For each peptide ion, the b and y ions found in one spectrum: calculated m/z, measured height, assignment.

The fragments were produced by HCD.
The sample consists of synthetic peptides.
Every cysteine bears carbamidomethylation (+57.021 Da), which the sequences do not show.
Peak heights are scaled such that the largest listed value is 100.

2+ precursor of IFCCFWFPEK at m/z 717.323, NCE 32
147.113		12 = y1
261.160		19 = b2
276.155		7 = y2
373.208		100 = y3
421.190		8 = b3
520.277		41 = y4
581.221		2 = b4
587.246		8 = y8²⁺
660.781		2 = y9²⁺
706.356		18 = y5
853.424		19 = y6
914.369		2 = b6
1013.455		34 = y7
1061.437		2 = b7
1173.486		44 = y8
1320.554		14 = y9

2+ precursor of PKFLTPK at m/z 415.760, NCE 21
147.113		4 = y1
226.155		45 = b2
244.166		25 = y2
345.213		9 = y3
367.234		14 = y6²⁺
373.223		7 = b3
458.297		9 = y4
486.307		4 = b4
587.355		19 = b5
605.366		100 = y5
684.408		2 = b6
733.461		27 = y6

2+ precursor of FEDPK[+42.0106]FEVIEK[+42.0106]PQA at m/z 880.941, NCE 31
218.114		9 = y2
277.118		3 = b2
315.166		100 = y3
392.145		4 = b3
485.272		13 = y4
659.304		10 = b5
727.398		2 = y6
806.372		8 = b6
935.415		12 = b7
1034.483		14 = b8
1147.567		5 = b9
1276.610		4 = b10
1446.715		2 = b11